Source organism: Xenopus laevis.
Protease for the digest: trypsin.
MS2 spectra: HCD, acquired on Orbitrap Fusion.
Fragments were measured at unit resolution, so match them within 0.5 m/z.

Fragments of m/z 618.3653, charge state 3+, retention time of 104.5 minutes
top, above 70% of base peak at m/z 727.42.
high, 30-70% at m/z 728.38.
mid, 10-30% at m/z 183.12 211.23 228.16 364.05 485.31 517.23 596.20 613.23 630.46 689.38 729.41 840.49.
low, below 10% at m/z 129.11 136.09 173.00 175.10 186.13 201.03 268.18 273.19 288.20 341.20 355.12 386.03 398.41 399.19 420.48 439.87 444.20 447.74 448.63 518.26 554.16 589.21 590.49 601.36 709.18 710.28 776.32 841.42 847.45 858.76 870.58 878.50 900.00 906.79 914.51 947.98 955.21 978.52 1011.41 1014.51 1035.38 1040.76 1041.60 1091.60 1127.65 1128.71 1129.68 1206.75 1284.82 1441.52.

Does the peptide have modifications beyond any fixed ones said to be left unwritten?
No, none.

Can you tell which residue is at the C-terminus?
That is arginine (R).

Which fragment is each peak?
175.10 y1+, 228.16 b2+, 288.20 y2+, 341.20 b3+, 364.05 y6++ or b7++, 517.23 y4+, 518.26 y4+ iso1, 596.20 b6-NH3+, 613.23 b6+, 630.46 y5+, 727.42 y6+, 728.38 y6+ iso1, 840.49 y7+, 841.42 y7+ iso1, 870.58 y16++, 914.51 b9+, 1040.76 y9+, 1041.60 y9+ iso1, 1127.65 y10+, 1206.75 b12-NH3+

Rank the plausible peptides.
LNLSNAISTVLPITQLR
Est. probability: 99%